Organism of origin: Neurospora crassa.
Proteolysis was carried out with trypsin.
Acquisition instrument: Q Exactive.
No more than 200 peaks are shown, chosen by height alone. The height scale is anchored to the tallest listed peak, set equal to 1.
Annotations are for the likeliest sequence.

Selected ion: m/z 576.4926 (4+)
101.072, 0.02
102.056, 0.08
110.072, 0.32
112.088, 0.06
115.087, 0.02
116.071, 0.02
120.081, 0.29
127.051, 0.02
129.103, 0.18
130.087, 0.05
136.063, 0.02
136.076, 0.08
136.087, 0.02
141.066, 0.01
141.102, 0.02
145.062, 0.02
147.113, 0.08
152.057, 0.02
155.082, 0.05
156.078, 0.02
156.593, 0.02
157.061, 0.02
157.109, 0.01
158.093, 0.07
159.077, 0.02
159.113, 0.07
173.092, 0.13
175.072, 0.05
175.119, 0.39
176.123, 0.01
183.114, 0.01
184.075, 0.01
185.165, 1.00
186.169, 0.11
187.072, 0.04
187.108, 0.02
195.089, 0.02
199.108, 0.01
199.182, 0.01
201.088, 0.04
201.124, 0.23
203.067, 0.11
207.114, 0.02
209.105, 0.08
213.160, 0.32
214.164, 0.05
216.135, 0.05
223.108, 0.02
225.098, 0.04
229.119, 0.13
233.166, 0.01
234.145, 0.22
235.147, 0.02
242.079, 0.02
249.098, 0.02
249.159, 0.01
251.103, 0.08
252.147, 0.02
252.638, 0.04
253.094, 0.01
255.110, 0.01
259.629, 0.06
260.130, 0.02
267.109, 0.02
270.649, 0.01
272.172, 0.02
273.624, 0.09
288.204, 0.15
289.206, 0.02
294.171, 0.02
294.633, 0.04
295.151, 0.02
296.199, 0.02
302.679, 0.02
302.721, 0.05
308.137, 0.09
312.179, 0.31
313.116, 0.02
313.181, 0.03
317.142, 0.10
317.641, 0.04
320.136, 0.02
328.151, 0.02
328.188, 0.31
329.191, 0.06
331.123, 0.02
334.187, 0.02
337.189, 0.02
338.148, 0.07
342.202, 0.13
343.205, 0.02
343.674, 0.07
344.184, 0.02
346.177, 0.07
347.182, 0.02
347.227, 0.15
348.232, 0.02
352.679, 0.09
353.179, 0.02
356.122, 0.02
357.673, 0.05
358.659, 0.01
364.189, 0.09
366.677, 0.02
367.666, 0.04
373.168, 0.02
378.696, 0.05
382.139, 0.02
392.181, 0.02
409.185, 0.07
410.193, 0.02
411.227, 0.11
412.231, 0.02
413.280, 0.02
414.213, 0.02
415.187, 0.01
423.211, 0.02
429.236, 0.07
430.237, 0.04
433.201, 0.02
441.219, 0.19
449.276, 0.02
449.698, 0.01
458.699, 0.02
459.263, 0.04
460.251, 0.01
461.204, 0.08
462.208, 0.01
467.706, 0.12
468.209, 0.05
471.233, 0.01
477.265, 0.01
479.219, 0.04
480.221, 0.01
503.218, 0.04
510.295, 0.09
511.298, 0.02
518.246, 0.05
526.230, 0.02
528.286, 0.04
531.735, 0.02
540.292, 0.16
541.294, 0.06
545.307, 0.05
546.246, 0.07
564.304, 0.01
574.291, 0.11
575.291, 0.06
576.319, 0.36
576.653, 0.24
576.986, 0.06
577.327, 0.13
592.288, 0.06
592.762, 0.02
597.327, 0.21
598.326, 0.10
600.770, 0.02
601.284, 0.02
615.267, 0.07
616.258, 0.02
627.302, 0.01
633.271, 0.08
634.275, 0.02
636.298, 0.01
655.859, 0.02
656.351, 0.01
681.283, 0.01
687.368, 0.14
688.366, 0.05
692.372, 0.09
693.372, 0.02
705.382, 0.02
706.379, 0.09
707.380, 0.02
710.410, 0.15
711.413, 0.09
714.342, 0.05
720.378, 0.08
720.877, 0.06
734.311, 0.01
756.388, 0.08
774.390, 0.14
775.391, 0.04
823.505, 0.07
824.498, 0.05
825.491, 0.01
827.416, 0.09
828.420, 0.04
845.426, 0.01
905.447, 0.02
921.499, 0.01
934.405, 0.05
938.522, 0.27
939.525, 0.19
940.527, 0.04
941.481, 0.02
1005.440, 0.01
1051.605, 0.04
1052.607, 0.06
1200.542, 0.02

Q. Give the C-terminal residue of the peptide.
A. R (arginine).

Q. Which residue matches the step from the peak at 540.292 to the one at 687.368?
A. The match is phenylalanine (F): gap 147.076, residue mass 147.068.

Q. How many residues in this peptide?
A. Its length is 21 residues.

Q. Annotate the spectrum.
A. 175.119 = y1 | 110.072 = imm H | 312.179 = y2 | 120.081 = imm F | 441.219 = y3 | 540.292 = y4 | 687.368 = y5 | 173.092 = a2 | 467.706 = b9^2 | 317.142 = b6^2 | 273.624 = b5^2 | 827.416 = y7-H3PO4 | 308.137 = b6-H2O^2 | 633.271 = b6 | 102.056 = imm E | 756.388 = y6-H3PO4 | 546.246 = b5 | 338.148 = b3 | 615.267 = b6-H2O | 409.185 = b4 | 158.093 = y1-NH3 | 112.088 = imm R-NH3 | 541.294 = y4 M+1 | 468.209 = b9^2 M+1 | 714.342 = b7-H2O | 357.673 = b7-H2O^2 | 378.696 = y6-H3PO4^2 | 688.366 = y5 M+1 | 934.405 = b9 | 518.246 = a5 | 201.088 = b2 | 317.641 = b6^2 M+1 | 828.420 = y7-H3PO4 M+1 | 503.218 = b10^2 | 313.181 = y2 M+1 | 531.735 = b11^2 | 320.136 = b3-H2O | 414.213 = y7-H3PO4^2 | 634.275 = b6 M+1 | 600.770 = y11-H3PO4^2 | 458.699 = b9-H2O^2 | 366.677 = b7^2 | 294.171 = y2-H2O | 423.211 = y3-H2O | 156.593 = y2^2 | 1200.542 = y11-H3PO4 | 295.151 = y2-NH3 | 344.184 = y5^2 | 157.109 = y1-H2O | 471.233 = y8-H3PO4^2 | 1005.440 = b10 | 176.123 = y1 M+1 | 636.298 = y12-H3PO4^2 | 681.283 = b14-NH3^2 | 270.649 = y4^2

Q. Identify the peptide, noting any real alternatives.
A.
1) AEHAHSVSDAGSDNAS[Phospho]FVEHR	90%
2) AEHAHSVSDAGS[Phospho]DNASFVEHR	5%
Too few site-determining ions to place the modification firmly.

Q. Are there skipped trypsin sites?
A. It has none.

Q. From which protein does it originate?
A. Oxysterol binding protein 1 (NCU00579, V5IQK7), residues 501 to 521.